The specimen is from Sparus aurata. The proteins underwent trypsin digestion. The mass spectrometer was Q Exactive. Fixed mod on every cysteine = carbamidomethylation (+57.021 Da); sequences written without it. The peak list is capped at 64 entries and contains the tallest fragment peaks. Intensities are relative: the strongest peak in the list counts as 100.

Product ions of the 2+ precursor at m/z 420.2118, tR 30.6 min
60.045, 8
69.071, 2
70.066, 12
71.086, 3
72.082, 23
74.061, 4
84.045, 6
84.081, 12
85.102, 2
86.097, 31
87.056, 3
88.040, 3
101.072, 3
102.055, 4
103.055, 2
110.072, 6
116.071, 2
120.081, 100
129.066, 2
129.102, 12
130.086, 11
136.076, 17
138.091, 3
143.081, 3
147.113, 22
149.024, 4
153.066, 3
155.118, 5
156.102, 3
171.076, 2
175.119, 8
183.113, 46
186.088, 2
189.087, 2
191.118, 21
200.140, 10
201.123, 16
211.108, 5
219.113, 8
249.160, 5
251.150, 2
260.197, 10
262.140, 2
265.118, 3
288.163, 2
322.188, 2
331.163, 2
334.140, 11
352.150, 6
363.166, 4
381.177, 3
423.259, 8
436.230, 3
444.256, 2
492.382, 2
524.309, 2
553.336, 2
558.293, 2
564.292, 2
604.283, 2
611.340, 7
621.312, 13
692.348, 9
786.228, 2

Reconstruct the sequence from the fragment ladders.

Precursor m/z = 420.2118, charge = 2+, neutral mass = 838.409 Da.

From a start of water plus a proton (19.018), the y ions read from the C-terminal end:
y1 175.119: +156.101 = R
y2 322.188: +147.069 = F
y3 436.230: +114.042 = N
y4 564.292: +128.062 = Q
y5 621.312: +57.020 = G
y6 692.348: +71.036 = A
Gap from the last y ion to MH+: 147.07 = F

The peptide in the match is FAGQNFR, at 838.409 Da by calculation.

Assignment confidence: firm
Peaks accounted for: [(175.119, "y1"), (322.188, "y2"), (436.230, "y3"), (564.292, "y4"), (621.312, "y5"), (692.348, "y6"), (219.113, "b2"), (604.283, "y5-NH3"), (191.118, "a2"), (84.045, "Imm-Q-NH3"), (87.056, "Imm-N"), (101.072, "Imm-Q"), (120.081, "Imm-F")]